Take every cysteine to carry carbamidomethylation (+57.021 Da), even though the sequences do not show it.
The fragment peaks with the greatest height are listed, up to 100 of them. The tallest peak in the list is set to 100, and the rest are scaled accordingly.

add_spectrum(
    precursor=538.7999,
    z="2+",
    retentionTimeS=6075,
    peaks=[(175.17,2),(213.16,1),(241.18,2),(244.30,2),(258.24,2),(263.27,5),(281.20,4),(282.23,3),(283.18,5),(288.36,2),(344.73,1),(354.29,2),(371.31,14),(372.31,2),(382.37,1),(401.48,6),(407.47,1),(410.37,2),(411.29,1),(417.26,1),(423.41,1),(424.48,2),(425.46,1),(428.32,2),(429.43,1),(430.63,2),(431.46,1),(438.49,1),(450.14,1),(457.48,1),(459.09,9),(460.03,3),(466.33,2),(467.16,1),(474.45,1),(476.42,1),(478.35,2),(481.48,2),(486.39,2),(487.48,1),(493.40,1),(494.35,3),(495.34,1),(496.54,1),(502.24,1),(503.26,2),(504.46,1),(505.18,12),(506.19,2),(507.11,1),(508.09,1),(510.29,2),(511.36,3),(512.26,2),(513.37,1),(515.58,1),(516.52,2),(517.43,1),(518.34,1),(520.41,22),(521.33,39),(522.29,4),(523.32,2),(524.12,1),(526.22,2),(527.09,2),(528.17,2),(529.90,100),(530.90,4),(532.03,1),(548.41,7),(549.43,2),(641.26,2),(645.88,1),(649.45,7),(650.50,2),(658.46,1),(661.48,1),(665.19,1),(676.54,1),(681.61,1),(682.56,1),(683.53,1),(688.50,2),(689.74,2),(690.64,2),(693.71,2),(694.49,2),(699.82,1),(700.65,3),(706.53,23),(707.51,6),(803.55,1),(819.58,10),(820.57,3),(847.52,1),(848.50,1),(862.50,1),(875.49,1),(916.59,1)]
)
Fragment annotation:
ion	m/z
p-H2O 2+	529.90
y6	706.53
b3	371.31
y7	819.58
y8 2+	459.09
y5	649.45
y4	548.41
y6 iso1	707.51
y7 iso1	820.57
b5-H2O	511.36
b2	258.24
y2	288.36
b3 iso1	372.31
y4 iso1	549.43
y5 iso1	650.50
Best hit: CPLGTFLLR
Estimated probability: 0.99
PTMs: only the fixed ones | Monoisotopic mass: 1075.5848 Da | Error: +0.4 ppm | Cleavages seen: 6 of 8 | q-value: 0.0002 | Protein match: SH2 domain-containing protein (A0A8W8N966) | Precursor neutral mass: 1075.585 Da | Residues the ladder does not order: F6-L7, L8-R9

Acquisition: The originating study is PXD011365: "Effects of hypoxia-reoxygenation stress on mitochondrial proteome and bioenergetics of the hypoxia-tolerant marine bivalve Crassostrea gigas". This sample is of Magallana gigas origin. Enzymatic digestion was performed using trypsin. The data were collected using CID fragmentation. Expect fragment mass errors of up to 0.5 m/z.